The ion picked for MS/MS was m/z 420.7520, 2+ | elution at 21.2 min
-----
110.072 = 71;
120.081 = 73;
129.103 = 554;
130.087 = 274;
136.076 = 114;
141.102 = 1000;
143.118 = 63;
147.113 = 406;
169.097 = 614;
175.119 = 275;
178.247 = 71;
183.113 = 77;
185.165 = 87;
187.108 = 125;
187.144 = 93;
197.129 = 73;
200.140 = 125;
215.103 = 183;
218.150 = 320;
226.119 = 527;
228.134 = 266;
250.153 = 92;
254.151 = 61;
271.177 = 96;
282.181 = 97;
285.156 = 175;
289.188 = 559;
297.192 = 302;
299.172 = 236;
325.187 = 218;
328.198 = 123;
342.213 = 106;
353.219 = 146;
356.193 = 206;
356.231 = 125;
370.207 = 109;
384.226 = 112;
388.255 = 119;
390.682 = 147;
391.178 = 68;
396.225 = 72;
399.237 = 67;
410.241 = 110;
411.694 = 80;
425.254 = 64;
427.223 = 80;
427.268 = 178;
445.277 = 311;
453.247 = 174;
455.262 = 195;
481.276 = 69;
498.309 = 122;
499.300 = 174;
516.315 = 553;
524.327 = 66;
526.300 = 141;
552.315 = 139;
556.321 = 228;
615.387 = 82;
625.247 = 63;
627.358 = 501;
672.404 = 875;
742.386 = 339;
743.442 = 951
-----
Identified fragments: 147.113: y1 | 218.150: y2 | 289.188: y3 | 388.255: y4 | 445.277: y5 | 516.315: y6 | 615.387: y7 | 672.404: y8 | 743.442: y9 | 169.097: b2 | 226.119: b3 | 325.187: b4 | 396.225: b5 | 453.247: b6 | 552.315: b7 | 129.103: y1-H2O | 130.087: y1-NH3 | 200.140: y2-H2O | 271.177: y3-H2O | 141.102: a2 | 297.192: a4 | 425.254: a6 | 228.134: internal AGV | 285.156: internal GVAG | 299.172: internal AGVA
Sequence: PAGVAGVAAK
How sure: confident
Alternatives: nothing close
Theoretical neutral mass: 839.4865 Da
Matched intensity: 64%
Cleavages seen: 9 of 9
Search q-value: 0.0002
Observed mass: 839.489 Da

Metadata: The material is from Moorella thermoacetica ATCC 39073. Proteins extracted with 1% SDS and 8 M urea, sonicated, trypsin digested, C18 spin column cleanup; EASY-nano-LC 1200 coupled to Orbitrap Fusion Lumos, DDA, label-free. Sample conditions: strain: ATCC 39073. Cleavage enzyme: trypsin. Instrument: Orbitrap Fusion Lumos, HCD.